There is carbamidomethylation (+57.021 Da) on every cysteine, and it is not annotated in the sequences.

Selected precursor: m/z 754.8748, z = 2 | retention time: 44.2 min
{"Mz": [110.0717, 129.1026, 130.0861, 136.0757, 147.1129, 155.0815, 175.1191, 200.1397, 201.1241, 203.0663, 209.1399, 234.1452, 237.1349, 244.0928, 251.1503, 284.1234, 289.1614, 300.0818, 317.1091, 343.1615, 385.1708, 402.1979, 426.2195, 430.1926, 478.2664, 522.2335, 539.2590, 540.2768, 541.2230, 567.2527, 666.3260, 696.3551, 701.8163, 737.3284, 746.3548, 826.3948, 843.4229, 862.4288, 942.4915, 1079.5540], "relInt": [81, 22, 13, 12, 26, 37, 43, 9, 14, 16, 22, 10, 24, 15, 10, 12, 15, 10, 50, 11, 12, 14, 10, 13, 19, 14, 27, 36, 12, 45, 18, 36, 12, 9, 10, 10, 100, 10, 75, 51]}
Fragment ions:
  175.1191 y1 +R
  289.1614 y2 +N
  426.2195 y3 +H
  696.3551 y6 +GNV
  843.4229 y7 +F
  942.4915 y8 +V
  1079.5540 y9 +H
  540.2768 y9++
  203.0663 b2 +SD
  317.1091 b3 +N
  430.1926 b4 +I
  567.2527 b5 +H
  666.3260 b6 +V
  826.3948 y7-NH3
  300.0818 b3-NH3
  402.1979 a4
  539.2590 a5
  746.3548 precursor-NH3++
  209.1399 int. HV-CO
  237.1349 int. HV
  251.1503 int. IH
  343.1615 int. DNI
  110.0717 imm(H)
Proposed peptide: SDNIHVFGNVHNR (very strong)
Modified residues: none | Formula: C64H97N23O20 | Monoisotopic mass: 1507.7280 Da | Share of listed intensity explained: 74% | Bonds covered: 9 of 12 | Species: Caenorhabditis elegans

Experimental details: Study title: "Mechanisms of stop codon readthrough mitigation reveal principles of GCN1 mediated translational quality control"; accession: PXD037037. Organisms in this study: Caenorhabditis elegans and Homo sapiens. Digested with trypsin. Instrument and fragmentation method: Q Exactive HF, HCD.